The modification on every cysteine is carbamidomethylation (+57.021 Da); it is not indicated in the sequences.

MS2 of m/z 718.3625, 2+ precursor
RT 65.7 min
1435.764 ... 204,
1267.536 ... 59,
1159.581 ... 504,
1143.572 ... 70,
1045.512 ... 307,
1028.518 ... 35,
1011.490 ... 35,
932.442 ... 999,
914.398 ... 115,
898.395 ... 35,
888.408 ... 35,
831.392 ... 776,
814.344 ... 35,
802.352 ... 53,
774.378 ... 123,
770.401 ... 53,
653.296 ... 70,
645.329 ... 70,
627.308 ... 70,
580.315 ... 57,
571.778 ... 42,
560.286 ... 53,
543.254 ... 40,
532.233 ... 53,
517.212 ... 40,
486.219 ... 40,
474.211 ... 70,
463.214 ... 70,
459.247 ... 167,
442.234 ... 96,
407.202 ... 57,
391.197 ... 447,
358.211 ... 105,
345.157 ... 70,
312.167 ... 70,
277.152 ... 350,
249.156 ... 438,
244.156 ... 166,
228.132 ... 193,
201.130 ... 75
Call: YLNLTGEGETNPK
Conf.: very high
Mods: none
Chemical formula: C62H98N16O23
Precursor error: +7.9 ppm
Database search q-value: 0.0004
Protein match: MGC69168 protein (slc25a13.L, Q6PCF1)
Organism: Xenopus laevis
Precursor neutral mass: 1434.710 Da
Peak annotations:
1435.764 ... 204 "?",
1267.536 ... 59 "?",
1159.581 ... 504 "y11",
1143.572 ... 70 "?",
1045.512 ... 307 "y10",
1028.518 ... 35 "y10-NH3",
1011.490 ... 35 "?",
932.442 ... 999 "y9",
914.398 ... 115 "?",
898.395 ... 35 "?",
888.408 ... 35 "?",
831.392 ... 776 "y8",
814.344 ... 35 "y8-NH3",
802.352 ... 53 "?",
774.378 ... 123 "y7",
770.401 ... 53 "?",
653.296 ... 70 "?",
645.329 ... 70 "y6",
627.308 ... 70 "y6-H2O",
580.315 ... 57 "?",
571.778 ... 42 "y11-NH3(2+)",
560.286 ... 53 "?",
543.254 ... 40 "?",
532.233 ... 53 "?",
517.212 ... 40 "?",
486.219 ... 40 "?",
474.211 ... 70 "?",
463.214 ... 70 "?",
459.247 ... 167 "?",
442.234 ... 96 "y4-NH3",
407.202 ... 57 "y8-H2O(2+)",
391.197 ... 447 "b3",
358.211 ... 105 "y3",
345.157 ... 70 "?",
312.167 ... 70 "?",
277.152 ... 350 "b2",
249.156 ... 438 "a2",
244.156 ... 166 "?",
228.132 ... 193 "?",
201.130 ... 75 "?"

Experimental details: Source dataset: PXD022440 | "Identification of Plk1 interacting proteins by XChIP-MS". The material is from Xenopus laevis. Experimental condition: material: chromatin immunoprecipitate from sperm nuclei replicated in egg extract; extract: formaldehyde cross-linked chromatin immunoprecipitation, in-gel tryptic digest. The protease here was trypsin. MS instrument: TripleTOF 4600.